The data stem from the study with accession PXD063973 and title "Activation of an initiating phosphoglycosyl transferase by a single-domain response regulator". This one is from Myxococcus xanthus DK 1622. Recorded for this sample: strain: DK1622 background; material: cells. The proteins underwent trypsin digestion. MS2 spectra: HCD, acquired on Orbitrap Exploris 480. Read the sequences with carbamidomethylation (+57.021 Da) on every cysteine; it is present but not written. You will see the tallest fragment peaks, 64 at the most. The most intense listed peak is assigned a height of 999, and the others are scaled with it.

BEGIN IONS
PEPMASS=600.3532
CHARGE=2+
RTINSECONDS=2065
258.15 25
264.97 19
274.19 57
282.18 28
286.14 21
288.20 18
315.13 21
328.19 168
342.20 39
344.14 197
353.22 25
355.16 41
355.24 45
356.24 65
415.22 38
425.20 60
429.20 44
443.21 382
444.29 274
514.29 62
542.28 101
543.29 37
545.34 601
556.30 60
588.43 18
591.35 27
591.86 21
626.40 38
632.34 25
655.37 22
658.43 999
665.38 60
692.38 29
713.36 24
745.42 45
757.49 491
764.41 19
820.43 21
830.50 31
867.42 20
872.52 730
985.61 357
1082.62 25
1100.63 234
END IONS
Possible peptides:
1. VDLDVLTGIVR	almost certain
Monoisotopic mass: 1198.6921 Da
Error: -0.2 ppm
Bond coverage: 8 of 10
Source protein: YdhG-like domain-containing protein (MXAN_2489, Q1D9G5)
Location: 117-127
Protein's organism: Myxococcus xanthus
Neutral mass: 1198.692 Da
Identified fragments: {"274.19": "y2", "328.19": "b3", "344.14": "internal DLD", "415.22": "a4", "425.20": "b4-H2O", "443.21": "b4", "444.29": "y4", "514.29": "a5", "542.28": "b5", "545.34": "y5", "591.35": "p-H2O++", "655.37": "b6", "658.43": "y6", "757.49": "y7", "872.52": "y8", "985.61": "y9", "1082.62": "y10-H2O", "1100.63": "y10"}